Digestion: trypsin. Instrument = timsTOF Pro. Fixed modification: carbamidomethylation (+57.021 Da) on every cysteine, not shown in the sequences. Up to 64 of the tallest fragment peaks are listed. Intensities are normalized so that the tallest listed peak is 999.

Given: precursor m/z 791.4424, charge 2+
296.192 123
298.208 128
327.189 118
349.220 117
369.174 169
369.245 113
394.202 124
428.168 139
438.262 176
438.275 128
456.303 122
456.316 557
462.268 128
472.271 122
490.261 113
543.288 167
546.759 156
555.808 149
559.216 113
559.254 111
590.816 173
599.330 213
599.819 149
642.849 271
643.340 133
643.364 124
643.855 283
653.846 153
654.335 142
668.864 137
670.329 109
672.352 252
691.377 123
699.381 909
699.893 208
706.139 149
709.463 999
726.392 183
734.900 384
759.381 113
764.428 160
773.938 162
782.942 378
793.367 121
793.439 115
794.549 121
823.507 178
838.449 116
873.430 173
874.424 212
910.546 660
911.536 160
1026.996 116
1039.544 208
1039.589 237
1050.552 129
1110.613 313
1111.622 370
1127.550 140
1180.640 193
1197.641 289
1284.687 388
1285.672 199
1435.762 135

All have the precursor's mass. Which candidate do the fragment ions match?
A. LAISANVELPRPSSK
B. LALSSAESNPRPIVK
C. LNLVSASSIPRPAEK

Best fit: B
Looking at matched b and y ions, we get 9 for A, 20 for B and 2 for C.

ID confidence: very strong
Interpreted peaks: 298.208 = b3; 456.316 = y4; 472.271 = b5; 555.808 = y10(2+); 590.816 = y11-NH3(2+); 599.330 = y11(2+); 642.849 = y12(2+); 654.335 = b7-H2O; 668.864 = b13(2+); 672.352 = b7; 699.381 = y13(2+); 709.463 = y6; 726.392 = y14-NH3(2+); 734.900 = y14(2+); 759.381 = b8; 782.942 = precursor-NH3(2+); 823.507 = y7; 873.430 = b9; 910.546 = y8; 1039.589 = y9; 1110.613 = y10; 1111.622 = y10 isotope; 1180.640 = y11-NH3; 1197.641 = y11; 1284.687 = y12; 1435.762 = b14